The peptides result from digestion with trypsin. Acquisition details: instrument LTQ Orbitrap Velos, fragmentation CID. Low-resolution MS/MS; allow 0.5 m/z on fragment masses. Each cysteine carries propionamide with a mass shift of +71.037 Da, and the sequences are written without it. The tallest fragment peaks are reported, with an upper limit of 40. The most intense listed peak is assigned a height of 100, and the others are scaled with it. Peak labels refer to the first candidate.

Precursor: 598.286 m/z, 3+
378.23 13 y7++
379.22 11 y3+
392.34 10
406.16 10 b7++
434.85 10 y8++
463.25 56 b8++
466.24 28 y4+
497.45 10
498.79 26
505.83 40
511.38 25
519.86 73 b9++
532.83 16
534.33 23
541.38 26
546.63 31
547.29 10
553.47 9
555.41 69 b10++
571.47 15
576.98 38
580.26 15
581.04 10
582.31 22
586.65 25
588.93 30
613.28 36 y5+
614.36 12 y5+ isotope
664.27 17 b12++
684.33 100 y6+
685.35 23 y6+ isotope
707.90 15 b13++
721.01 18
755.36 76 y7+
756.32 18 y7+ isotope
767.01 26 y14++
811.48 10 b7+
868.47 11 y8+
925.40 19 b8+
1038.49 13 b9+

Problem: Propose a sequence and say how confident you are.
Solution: LM[Oxidation]GEHNINIAAM[Oxidation]SFGR (confident)

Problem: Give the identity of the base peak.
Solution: The peak at m/z 684.33 is the ion y6+, which here means the last 6 residues (AMSFGR), charge 1+.